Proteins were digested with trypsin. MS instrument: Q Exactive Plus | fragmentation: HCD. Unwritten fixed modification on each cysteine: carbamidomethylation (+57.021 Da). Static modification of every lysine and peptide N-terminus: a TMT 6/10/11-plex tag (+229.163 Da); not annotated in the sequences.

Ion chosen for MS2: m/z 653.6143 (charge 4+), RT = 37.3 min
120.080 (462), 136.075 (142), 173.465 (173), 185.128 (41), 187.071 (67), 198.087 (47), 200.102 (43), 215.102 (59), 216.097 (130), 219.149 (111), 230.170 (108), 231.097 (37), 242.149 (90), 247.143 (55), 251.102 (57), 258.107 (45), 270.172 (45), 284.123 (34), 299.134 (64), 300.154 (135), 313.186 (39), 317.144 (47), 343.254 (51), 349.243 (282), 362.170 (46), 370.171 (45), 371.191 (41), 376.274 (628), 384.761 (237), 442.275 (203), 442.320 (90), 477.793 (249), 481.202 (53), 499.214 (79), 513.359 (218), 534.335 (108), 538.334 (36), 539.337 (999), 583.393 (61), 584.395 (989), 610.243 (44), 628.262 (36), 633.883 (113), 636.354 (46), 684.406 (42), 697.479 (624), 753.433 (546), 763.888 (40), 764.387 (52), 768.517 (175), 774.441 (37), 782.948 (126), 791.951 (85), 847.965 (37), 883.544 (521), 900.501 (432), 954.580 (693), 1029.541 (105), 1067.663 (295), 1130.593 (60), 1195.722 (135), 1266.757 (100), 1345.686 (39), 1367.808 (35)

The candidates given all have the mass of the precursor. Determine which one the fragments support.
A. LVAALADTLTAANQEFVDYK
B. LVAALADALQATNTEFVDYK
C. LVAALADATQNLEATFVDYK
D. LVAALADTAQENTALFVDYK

B, that is, LVAALADALQATNTEFVDYK. Counting the matched b and y ions gives 13 for A, 20 for B, 13 for C and 12 for D.

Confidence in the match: 99%
Assignments: 376.274 -> y1 | 539.337 -> y2 | 270.172 -> y2^2+ | 753.433 -> y4 | 900.501 -> y5 | 1029.541 -> y6 | 1130.593 -> y7 | 1345.686 -> y9 | 343.254 -> b1 | 442.320 -> b2 | 513.359 -> b3 | 584.395 -> b4 | 697.479 -> b5 | 768.517 -> b6 | 883.544 -> b7 | 954.580 -> b8 | 1067.663 -> b9 | 1195.722 -> b10 | 1266.757 -> b11 | 1367.808 -> b12 | 636.354 -> y3-H2O | 763.888 -> y11-H2O^2+ | 185.128 -> AL internal | 187.071 -> AD internal | 198.087 -> TN-H2O internal | 200.102 -> QA internal | 215.102 -> VD internal | 216.097 -> TN internal | 219.149 -> FV-CO internal | 231.097 -> TE internal | 242.149 -> LQ internal | 247.143 -> FV internal | 258.107 -> ADA internal | 299.134 -> TNT-H2O internal | 300.154 -> LAD internal | 313.186 -> ALQ internal | 317.144 -> TNT internal | 362.170 -> FVD internal | 371.191 -> ALAD internal | 120.080 -> immonium F | 136.075 -> immonium Y | 230.170 -> whole tag | 764.387 -> y11-H2O^2+ 13C